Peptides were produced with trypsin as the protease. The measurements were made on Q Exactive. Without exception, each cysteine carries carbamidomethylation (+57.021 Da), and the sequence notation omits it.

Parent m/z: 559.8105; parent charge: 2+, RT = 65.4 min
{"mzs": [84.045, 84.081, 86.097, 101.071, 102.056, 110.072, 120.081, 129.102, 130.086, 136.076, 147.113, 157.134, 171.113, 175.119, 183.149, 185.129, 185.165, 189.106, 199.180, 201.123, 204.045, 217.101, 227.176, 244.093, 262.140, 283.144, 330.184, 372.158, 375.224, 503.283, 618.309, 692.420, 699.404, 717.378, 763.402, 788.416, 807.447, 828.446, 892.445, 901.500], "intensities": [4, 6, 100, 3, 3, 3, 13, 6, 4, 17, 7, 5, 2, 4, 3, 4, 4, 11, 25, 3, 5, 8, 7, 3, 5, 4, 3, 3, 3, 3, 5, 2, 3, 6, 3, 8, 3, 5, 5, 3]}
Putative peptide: LLELM[Oxidation]LQDK
Confidence: 0.80
Fragment assignments: 84.045 imm(E-H2O), 84.081 imm(K-NH3), 86.097 imm(L/I), 101.071 imm(Q), 102.056 imm(E), 129.102 y1-H2O, 130.086 y1-NH3, 147.113 y1, 199.180 a2, 227.176 b2, 244.093 int. QD, 262.140 y2, 503.283 y4, 699.404 y6-CH4SO, 763.402 y6, 828.446 y7-CH4SO, 892.445 y7